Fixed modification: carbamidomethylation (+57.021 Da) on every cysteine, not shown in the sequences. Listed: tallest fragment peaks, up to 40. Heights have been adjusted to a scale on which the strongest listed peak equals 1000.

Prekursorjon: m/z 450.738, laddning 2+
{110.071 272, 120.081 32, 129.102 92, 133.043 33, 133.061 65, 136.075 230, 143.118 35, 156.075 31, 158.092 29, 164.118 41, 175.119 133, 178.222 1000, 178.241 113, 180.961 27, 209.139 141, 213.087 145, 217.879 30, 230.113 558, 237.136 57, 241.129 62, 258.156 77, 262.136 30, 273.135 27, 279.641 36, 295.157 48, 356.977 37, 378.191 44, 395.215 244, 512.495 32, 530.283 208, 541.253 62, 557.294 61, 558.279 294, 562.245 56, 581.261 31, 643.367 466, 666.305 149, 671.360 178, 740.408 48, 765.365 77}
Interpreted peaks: 133.06 y1 | 230.11 y2 | 258.16 b2 | 395.22 b3 | 558.28 b4 | 279.64 b4^2+ | 671.36 b5 | 213.09 y2-NH3 | 241.13 b2-NH3 | 378.19 b3-NH3 | 541.25 b4-NH3 | 530.28 a4 | 643.37 a5 | 110.07 imm. H | 136.08 imm. Y
Call: TRHYLPN (0.98)
Chemical formula: C40H61N13O11
Theoretical neutral mass: 899.4613 Da
Bond coverage: 5 of 6
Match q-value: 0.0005
Observed mass: 899.461 Da
Peptide ends: one end was not made by the enzyme
Residues the ladder does not order: T1-R2

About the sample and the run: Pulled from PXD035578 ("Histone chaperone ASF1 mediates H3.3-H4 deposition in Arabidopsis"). Origin (species): Arabidopsis thaliana. The sample: strain: Col-0; method: IP-MS, 140 min gradient, Orbitrap. Enzymatic digestion was performed using trypsin. These are HCD spectra.